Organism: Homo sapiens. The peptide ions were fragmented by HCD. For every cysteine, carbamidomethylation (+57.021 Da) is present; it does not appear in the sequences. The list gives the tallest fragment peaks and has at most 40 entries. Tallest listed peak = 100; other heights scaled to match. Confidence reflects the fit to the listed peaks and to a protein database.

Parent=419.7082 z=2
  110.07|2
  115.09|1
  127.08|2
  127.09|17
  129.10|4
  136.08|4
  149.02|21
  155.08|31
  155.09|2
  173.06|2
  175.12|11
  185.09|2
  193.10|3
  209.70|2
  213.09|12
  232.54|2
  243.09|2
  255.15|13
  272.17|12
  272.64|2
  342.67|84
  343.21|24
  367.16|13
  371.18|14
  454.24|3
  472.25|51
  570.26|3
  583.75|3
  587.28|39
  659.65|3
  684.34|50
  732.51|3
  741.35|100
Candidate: PGPDEAPR
Chance of being right: 0.99
Lower-ranked matches: none close
Modifications: none
Chemical formula: C35H55N11O13
Calculated monoisotopic mass: 837.3981 Da
Matched intensity: 89%
Backbone bonds with an ion: 7 of 7
Taxon: Homo sapiens
Peak annotations: 127.09: a2 | 155.08: b2 | 175.12: y1 | 185.09: int PD-CO | 213.09: int PD | 255.15: y2-NH3 | 272.17: y2 | 342.67: y6++ | 343.21: y3 | 367.16: b4 | 371.18: y7++ | 454.24: y4-H2O | 472.25: y4 | 570.26: y5-NH3 | 587.28: y5 | 684.34: y6 | 741.35: y7